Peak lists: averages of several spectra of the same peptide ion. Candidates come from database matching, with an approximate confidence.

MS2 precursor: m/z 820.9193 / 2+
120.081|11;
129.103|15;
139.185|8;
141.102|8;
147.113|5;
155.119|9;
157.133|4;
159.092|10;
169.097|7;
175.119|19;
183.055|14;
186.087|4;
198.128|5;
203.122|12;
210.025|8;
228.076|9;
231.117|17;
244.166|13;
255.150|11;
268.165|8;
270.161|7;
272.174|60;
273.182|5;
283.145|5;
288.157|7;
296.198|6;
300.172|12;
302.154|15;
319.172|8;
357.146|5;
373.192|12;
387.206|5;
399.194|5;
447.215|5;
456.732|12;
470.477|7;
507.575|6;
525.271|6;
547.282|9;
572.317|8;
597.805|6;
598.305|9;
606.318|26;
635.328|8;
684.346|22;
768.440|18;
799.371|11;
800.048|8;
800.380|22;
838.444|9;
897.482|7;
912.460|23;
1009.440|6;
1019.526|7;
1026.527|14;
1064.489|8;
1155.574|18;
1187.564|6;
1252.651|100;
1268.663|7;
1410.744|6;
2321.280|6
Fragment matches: y3 288.157 | y5 572.317 | y7 768.440 | y8 897.482 | y9 1026.527 | y10 1155.574 | y11 1268.663 | b2 231.117 | b3 302.154 | b4 373.192 | y4-NH3 399.194 | a2 203.122
Best match: VMAAIEEEPVRQPAT [confident, 99%]
Order not shown by the fragments: V1-M2, P9-V10, R11-Q12, P13-T15

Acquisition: Source organism: Escherichia coli. Peptides were fragmented with HCD.